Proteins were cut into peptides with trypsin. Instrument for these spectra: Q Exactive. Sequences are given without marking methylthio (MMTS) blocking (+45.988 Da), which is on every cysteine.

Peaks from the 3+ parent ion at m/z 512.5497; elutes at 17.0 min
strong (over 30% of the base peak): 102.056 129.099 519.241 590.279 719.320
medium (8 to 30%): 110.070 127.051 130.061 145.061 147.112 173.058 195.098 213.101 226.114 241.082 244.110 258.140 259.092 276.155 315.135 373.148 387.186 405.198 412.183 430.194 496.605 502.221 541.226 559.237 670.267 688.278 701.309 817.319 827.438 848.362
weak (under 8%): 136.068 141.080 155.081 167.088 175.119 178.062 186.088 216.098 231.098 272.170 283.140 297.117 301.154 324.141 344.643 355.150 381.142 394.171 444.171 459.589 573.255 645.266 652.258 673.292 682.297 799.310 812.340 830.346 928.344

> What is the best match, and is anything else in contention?
GDKEEEEEANEEK [0.99]

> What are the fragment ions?
- immonium E, 102.056
- y(5), 590.279
- y(6), 719.320
- y(4), 519.241
- b(6), 688.278
- internal-EE-H2O, 241.082
- y(2), 276.155
- b(5), 559.237
- y(3)-H2O, 387.186
- y(1), 147.112
- b(4)-H2O, 412.183
- b(2), 173.058
- b(6)-H2O, 670.267
- y(6)-H2O, 701.309
- internal-EE, 259.092
- b(4), 430.194
- b(5)-H2O, 541.226
- a(2), 145.061
- b(7), 817.319
- y(7), 848.362
- y(3), 405.198
- internal-AN, 186.088
- b(3)-H2O, 283.140
- b(7)-H2O, 799.310
- y(7)-H2O, 830.346
- b(3), 301.154
- y(11)²⁺, 682.297
- internal-EE-CO, 231.098
- internal-EEAN, 444.171
- y(11)-H2O²⁺, 673.292
- b(8)-H2O, 928.344
- y(5)-NH3, 573.255
- b(6)²⁺, 344.643